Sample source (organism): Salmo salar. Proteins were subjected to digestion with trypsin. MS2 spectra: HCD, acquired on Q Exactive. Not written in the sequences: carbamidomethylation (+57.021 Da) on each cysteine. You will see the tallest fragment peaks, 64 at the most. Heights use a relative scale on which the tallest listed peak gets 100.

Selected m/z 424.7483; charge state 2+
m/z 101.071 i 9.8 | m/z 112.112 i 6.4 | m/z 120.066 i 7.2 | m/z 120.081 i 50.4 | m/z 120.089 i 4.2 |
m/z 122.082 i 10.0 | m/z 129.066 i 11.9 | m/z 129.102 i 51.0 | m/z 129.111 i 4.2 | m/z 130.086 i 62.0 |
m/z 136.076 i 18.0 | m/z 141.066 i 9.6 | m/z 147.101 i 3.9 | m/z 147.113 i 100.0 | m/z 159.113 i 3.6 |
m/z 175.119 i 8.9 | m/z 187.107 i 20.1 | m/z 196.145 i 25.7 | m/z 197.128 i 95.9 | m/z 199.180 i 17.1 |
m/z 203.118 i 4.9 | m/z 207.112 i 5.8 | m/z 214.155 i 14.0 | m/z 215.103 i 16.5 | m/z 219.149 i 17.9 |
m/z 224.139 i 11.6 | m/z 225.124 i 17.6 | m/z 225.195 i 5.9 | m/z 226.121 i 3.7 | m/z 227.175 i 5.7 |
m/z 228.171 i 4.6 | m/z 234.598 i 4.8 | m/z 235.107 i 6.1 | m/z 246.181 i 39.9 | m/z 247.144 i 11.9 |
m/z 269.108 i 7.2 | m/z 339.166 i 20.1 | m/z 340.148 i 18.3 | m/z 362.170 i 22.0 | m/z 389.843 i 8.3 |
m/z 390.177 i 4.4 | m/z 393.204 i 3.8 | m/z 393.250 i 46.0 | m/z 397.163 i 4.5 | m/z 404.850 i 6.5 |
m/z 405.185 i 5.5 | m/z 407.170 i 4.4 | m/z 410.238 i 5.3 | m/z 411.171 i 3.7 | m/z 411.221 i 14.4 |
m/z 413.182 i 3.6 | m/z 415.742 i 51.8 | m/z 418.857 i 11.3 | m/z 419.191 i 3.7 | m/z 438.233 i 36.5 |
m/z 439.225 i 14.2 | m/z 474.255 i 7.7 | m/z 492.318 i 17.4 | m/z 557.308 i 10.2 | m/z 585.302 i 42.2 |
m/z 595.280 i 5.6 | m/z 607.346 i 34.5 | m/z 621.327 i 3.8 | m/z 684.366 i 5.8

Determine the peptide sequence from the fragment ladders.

A neutral mass of 847.482 Da follows from the precursor at m/z 424.7483 with charge 2+.

The y ladder begins at 19.018 (water plus a proton) and is read from the C-terminus:
y1 147.113: +128.095 = K
y2 246.181: +99.068 = V
y3 393.250: +147.069 = F
y4 492.318: +99.068 = V
y5 607.346: +115.028 = D
Last y ion to MH+: 241.14 = tentatively L/I + Q, order unknown

Combined: <gap 241.14>DVFVK. These steps give only the mass of each gap.

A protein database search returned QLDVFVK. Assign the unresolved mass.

241.14 Da is QL, whose residues add up to 241.143.
Total: 847.480 Da calculated, 847.482 Da from the precursor.

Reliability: 99%
Fragment annotation:
  101.071 a1
  120.081 immonium F
  129.102 y1-H2O
  130.086 y1-NH3
  147.113 y1
  187.107 internal-DV-CO
  214.155 a2
  215.103 internal-DV
  219.149 internal-VF-CO
  224.139 b2-H2O
  225.124 b2-NH3
  228.171 y2-H2O
  246.181 y2
  247.144 internal-VF
  339.166 b3-H2O
  340.148 b3-NH3
  362.170 internal-DVF
  393.250 y3
  415.742 precursor-H2O(2+)
  438.233 b4-H2O
  492.318 y4
  585.302 b5-H2O
  607.346 y5
  684.366 b6-H2O